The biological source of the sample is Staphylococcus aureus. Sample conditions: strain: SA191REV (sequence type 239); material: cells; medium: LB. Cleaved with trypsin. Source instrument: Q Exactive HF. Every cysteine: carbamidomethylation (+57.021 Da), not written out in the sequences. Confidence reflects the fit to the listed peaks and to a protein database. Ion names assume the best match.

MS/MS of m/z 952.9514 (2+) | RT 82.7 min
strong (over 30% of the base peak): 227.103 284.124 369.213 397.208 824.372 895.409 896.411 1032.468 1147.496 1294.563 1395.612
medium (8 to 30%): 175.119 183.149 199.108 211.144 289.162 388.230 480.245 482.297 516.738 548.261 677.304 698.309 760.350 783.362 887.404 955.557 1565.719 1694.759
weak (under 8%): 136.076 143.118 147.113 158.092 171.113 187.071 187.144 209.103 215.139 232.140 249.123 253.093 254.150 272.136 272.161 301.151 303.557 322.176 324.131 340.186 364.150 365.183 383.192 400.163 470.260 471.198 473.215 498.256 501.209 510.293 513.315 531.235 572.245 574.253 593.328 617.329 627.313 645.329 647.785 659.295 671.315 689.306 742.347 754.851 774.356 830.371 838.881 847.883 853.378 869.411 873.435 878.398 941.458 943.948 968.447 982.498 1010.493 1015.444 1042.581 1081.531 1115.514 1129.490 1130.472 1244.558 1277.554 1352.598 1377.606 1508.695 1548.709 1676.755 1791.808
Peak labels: y1 175.119; y2 232.140; y3 289.162; y4 388.230; y5 548.261; y6 677.304; y7 824.372; y8 895.409; y9 1032.468; y9++ 516.738; y10 1147.496; y10++ 574.253; y11 1294.563; y11++ 647.785; y12 1395.612; y12++ 698.309; y13 1508.695; y13++ 754.851; y14 1565.719; y14++ 783.362; y15 1694.759; y15++ 847.883; y16 1791.808; y16++ 896.411; b2 211.144; b3 340.186; b4 397.208; b5 510.293; b8 873.435; b9 1010.493; b10 1081.531; y1-NH3 158.092; y3-NH3 272.136; y5-NH3 531.235; y6-H2O 659.295; y9-NH3 1015.444; y10-H2O 1129.490; y10-NH3 1130.472; y12-H2O 1377.606; y12-H2O++ 689.306; y14-H2O++ 774.356; y15-H2O 1676.755; y15-H2O++ 838.881; y16-H2O++ 887.404; b3-H2O 322.176; b6-H2O 593.328; a2 183.149; a4 369.213; a5 482.297; a9 982.498; prec-H2O++ 943.948; int. GL-CO 143.118; int. GL 171.113; int. EG 187.071; int. LT-CO 187.144; int. PE-CO 199.108; int. HA 209.103; int. LT 215.139; int. PE 227.103; int. TF 249.123; int. DH 253.093; int. GLT-H2O 254.150; int. GLT 272.161; int. PEG 284.124; int. DHA 324.131; int. TFD 364.150; int. FDH 400.163; int. FDHA 471.198; int. PEGLT 498.256; int. TFDH 501.209; int. PEGLTF 645.329
Possible peptides:
1. IPEGLTFDHAFECVGGR (prob. 99%)
Mods: only the fixed ones; Calculated monoisotopic mass: 1903.8887 Da; Mass error: -0.2 ppm; Backbone bonds with an ion: 16 of 16